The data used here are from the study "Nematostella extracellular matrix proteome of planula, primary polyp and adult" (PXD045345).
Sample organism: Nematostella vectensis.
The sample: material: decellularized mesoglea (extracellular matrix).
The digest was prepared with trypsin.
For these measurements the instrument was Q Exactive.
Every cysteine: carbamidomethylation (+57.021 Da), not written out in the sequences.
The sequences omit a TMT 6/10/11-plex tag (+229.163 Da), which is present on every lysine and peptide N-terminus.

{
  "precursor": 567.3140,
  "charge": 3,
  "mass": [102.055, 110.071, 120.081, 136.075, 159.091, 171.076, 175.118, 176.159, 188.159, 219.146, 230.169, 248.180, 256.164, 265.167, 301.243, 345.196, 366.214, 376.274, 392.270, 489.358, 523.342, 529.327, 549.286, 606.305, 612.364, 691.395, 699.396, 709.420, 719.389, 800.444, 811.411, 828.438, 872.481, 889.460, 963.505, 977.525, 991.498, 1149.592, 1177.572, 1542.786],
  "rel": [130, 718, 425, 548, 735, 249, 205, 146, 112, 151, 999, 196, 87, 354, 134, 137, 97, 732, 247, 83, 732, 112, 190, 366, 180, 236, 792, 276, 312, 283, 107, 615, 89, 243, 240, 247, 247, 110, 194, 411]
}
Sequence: RPESEYWFK
Conf.: high
Close rivals: -
Elemental formula: C75[13C]8H120N16[15N]2O20
Calculated mass: 1698.9135 Da
Share of listed intensity explained: 59%
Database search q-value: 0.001
Species: Nematostella vectensis
Measured neutral mass: 1698.920 Da
Explained peaks:
y1	376.274
y2	523.342
y3	709.420
y4	872.481
b3	612.364
b4	699.396
b5	828.438
b6	991.498
b7	1177.572
b5-NH3	811.411
a5	800.444
a6	963.505
Imm-E	102.055
Imm-F	120.081
Imm-Y	136.075
Imm-W	159.091
tag ion	230.169